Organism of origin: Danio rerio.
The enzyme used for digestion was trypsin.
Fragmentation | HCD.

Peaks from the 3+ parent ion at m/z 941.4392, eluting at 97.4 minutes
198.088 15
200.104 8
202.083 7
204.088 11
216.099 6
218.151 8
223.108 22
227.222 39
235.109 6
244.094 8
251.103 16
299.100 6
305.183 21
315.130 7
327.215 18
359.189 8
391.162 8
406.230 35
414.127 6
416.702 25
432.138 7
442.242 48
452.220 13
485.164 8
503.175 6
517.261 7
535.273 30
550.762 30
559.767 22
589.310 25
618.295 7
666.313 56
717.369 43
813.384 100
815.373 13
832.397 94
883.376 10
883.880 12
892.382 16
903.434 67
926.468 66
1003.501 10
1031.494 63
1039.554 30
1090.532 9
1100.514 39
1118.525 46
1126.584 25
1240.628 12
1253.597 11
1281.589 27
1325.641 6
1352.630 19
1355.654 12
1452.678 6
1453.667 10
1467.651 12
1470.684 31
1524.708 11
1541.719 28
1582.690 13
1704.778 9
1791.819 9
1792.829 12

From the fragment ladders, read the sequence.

From precursor m/z 941.4392 and charge 3+, the neutral mass comes to 2821.296 Da.

For the y series, read from the C-terminus and start from water plus a proton (19.018):
y2 218.151: +199.133 = a mass that would fit A + K
y3 305.183: +87.032 = S
y4 406.230: +101.047 = T
y5 535.273: +129.043 = E
y6 666.313: +131.040 = M
y7 813.384: +147.071 = F
y8 926.468: +113.084 = L/I
y9 1039.554: +113.086 = L/I
y10 1126.584: +87.030 = S
y11 1240.628: +114.044 = N
y12 1355.654: +115.026 = D
y13 1470.684: +115.030 = D
y14 1541.719: +71.035 = A
y15 1704.778: +163.059 = Y
y16 1791.819: +87.041 = S
Beyond the last y ion, up to the whole peptide (MH+): 1030.48 = an unassigned stretch

Beginning at a proton (1.007), read the b ions from the N-terminus:
b ion 327.215: +326.208 = an unassigned stretch
b ion 442.242: +115.027 = D
b ion 589.310: +147.068 = F
b ion 717.369: +128.059 = Q
b ion 832.397: +115.028 = D
b ion 903.434: +71.037 = A
b ion 1031.494: +128.060 = Q
b ion 1118.525: +87.031 = S
b ion 1281.589: +163.064 = Y
b ion 1352.630: +71.041 = A
b ion 1467.651: +115.021 = D
b ion 1582.690: +115.039 = D

What the steps support is <gap 326.208>DFQDAQSYADDNSLLFMETS<gap 199.133>; they leave the rest open. Mass does not tell L from I, so L stands for either.

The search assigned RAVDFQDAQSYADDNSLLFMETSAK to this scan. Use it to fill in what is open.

326.208 = RAV (calculated 326.207)
199.133 = AK (calculated 199.132)
The peptide's calculated mass is 2821.286 Da.

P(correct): 99%
Peak identities: 198.088 int. QS-H2O, 200.104 int. AQ, 202.083 int. NS, 216.099 int. QS, 218.151 y2, 223.108 int. SY-CO, 235.109 int. YA, 244.094 int. QD, 251.103 int. SY, 305.183 y3, 315.130 int. QDA, 327.215 b3, 359.189 b6^2+, 391.162 int. DFQ, 406.230 y4, 416.702 b7^2+, 432.138 int. DDNS, 442.242 b4, 452.220 b8^2+, 517.261 y5-H2O, 535.273 y5, 550.762 b10-H2O^2+, 559.767 b10^2+, 589.310 b5, 666.313 y6, 717.369 b6, 813.384 y7, 815.373 b7-NH3, 832.397 b7, 883.376 b16-H2O^2+, 883.880 b16-H2O^2+ M+1, 892.382 b16^2+, 903.434 b8, 926.468 y8, 1003.501 a9, 1031.494 b9, 1039.554 y9, 1090.532 a10, 1100.514 b10-H2O, 1118.525 b10, 1126.584 y10, 1240.628 y11, 1253.597 a11, 1281.589 b11, 1352.630 b12, 1355.654 y12, 1452.678 y13-H2O, 1453.667 y13-NH3, 1467.651 b13, 1470.684 y13, 1541.719 y14, 1582.690 b14, 1704.778 y15, 1791.819 y16, 1792.829 y16 M+1